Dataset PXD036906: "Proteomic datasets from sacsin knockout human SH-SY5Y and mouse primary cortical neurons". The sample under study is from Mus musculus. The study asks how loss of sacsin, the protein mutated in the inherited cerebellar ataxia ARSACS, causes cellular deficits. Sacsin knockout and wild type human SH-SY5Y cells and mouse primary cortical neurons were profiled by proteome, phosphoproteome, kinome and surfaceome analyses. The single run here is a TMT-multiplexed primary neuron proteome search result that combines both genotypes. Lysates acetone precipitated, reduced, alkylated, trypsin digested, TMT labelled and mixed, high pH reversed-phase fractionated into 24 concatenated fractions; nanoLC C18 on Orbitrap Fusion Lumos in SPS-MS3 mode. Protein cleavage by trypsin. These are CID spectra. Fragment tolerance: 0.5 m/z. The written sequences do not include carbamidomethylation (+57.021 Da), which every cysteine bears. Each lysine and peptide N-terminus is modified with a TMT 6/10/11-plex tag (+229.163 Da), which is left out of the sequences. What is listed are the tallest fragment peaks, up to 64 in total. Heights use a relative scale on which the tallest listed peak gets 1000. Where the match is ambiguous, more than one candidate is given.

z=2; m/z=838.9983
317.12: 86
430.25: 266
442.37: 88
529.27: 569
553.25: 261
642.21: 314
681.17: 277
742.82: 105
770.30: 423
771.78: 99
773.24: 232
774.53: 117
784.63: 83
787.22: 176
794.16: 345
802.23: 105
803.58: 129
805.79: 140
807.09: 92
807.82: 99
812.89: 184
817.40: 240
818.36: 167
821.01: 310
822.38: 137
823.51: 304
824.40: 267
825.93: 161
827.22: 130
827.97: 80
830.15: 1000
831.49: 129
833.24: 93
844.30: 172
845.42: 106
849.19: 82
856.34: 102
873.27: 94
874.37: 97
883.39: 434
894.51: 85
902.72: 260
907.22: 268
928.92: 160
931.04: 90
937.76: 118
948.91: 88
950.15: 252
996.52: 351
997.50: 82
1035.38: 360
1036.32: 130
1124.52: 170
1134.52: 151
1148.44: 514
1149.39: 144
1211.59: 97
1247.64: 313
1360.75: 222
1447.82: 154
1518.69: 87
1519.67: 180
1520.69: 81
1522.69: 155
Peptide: SLVLQLIQSYQR (near certain)
Mass error: -0.2 ppm
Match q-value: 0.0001
Organism: Mus musculus
Measured neutral mass: 1675.982 Da
Fragment matches:
317.12: 86 b1
430.25: 266 b2
442.37: 88 ?
529.27: 569 b3
553.25: 261 y4
642.21: 314 b4
681.17: 277 y5
742.82: 105 ?
770.30: 423 b5
771.78: 99 ?
773.24: 232 ?
774.53: 117 ?
784.63: 83 ?
787.22: 176 ?
794.16: 345 y6
802.23: 105 ?
803.58: 129 ?
805.79: 140 ?
807.09: 92 ?
807.82: 99 ?
812.89: 184 ?
817.40: 240 ?
818.36: 167 ?
821.01: 310 ?
822.38: 137 ?
823.51: 304 ?
824.40: 267 ?
825.93: 161 ?
827.22: 130 ?
827.97: 80 ?
830.15: 1000 parent-H2O^2
831.49: 129 ?
833.24: 93 ?
844.30: 172 ?
845.42: 106 ?
849.19: 82 ?
856.34: 102 ?
873.27: 94 ?
874.37: 97 ?
883.39: 434 b6
894.51: 85 ?
902.72: 260 ?
907.22: 268 y7
928.92: 160 ?
931.04: 90 ?
937.76: 118 ?
948.91: 88 ?
950.15: 252 ?
996.52: 351 b7
997.50: 82 b7 isotope
1035.38: 360 y8
1036.32: 130 y8 isotope
1124.52: 170 b8
1134.52: 151 ?
1148.44: 514 y9
1149.39: 144 y9 isotope
1211.59: 97 b9
1247.64: 313 y10
1360.75: 222 y11
1447.82: 154 ?
1518.69: 87 ?
1519.67: 180 ?
1520.69: 81 ?
1522.69: 155 ?